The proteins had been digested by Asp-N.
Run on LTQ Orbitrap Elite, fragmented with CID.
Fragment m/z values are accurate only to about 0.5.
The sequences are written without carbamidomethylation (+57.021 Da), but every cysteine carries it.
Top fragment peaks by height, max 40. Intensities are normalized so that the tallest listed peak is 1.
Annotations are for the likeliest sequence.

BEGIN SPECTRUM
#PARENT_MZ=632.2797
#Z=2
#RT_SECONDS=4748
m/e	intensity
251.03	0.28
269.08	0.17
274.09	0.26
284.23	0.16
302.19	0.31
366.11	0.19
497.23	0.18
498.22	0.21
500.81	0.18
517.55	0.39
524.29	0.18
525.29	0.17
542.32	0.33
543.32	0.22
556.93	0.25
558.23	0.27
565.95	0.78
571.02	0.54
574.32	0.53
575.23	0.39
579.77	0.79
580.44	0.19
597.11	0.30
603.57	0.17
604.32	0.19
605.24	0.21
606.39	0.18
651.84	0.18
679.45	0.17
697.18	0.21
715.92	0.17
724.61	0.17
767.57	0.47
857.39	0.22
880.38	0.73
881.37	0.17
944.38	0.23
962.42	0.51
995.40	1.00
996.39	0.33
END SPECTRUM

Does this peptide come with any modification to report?
No.

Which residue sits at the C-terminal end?
It is serine (S).

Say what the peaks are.
269.08 y2; 497.23 y4; 962.42 y8; 302.19 b2; 604.32 b5; 767.57 b6; 880.38 b7; 995.40 b8; 579.77 b9^2; 251.03 y2-H2O; 366.11 y3-H2O; 857.39 y7-H2O; 944.38 y8-H2O; 284.23 b2-H2O; 274.09 a2; 881.37 b7+i; 996.39 b8+i

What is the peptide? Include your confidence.
DWSKSYIDYS (very strong)

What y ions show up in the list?
y2, y4 and y8.

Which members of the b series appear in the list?
b2, b5, b6, b7, b8 and b9.

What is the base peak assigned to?
m/z: 995.40 | Ion: b8 | Description: the first 8 residues (DWSKSYID), charge 1+

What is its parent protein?
H/ACA ribonucleoprotein complex subunit cbf5 (cbf5, O14007), residues 386 to 395.